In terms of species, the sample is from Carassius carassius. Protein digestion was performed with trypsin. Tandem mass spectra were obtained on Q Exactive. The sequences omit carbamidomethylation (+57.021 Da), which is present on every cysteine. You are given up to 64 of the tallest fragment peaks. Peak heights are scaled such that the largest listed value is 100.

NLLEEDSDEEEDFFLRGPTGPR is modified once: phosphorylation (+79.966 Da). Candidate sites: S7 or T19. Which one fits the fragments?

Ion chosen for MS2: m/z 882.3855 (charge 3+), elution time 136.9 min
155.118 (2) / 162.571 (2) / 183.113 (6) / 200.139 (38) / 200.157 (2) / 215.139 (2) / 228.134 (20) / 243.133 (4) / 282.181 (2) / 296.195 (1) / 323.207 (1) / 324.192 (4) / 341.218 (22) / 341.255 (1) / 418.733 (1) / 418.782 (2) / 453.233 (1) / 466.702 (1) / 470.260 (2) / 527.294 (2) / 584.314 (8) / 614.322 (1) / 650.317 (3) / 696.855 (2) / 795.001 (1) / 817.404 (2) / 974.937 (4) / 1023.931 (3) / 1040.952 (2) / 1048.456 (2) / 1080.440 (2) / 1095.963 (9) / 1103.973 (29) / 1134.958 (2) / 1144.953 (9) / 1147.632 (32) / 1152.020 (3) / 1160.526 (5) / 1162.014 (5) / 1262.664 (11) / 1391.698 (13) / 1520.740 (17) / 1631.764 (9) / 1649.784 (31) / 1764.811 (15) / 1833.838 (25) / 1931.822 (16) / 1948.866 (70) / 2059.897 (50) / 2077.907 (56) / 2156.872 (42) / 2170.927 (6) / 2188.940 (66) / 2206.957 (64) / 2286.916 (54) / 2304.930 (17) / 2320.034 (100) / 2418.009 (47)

The evidence from y10 at 1147.632, y13 at 1520.740 and y14 at 1649.784 fits S7 and not T19. S7 is the modified position, so the peptide reads NLLEEDS(+79.97)DEEEDFFLRGPTGPR.

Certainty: firm
Fragment ions: 527.294 is y5 | 584.314 is y6 | 1147.632 is y10 | 1262.664 is y11 | 1391.698 is y12 | 1520.740 is y13 | 1649.784 is y14 | 1764.811 is y15 | 1931.822 is y16 | 1023.931 is y17++ | 2304.930 is y19 | 2418.009 is y20 | 228.134 is b2 | 341.218 is b3 | 470.260 is b4 | 1631.764 is y14-H2O | 1833.838 is y16-H3PO4 | 1948.866 is y17-H3PO4 | 974.937 is y17-H3PO4++ | 2077.907 is y18-H3PO4 | 2206.957 is y19-H3PO4 | 2286.916 is y19-H2O | 1103.973 is y19-H3PO4++ | 2320.034 is y20-H3PO4 | 1160.526 is y20-H3PO4++ | 323.207 is b3-H2O | 324.192 is b3-NH3 | 453.233 is b4-NH3 | 200.139 is a2 | 215.139 is int. LE-CO | 243.133 is int. LE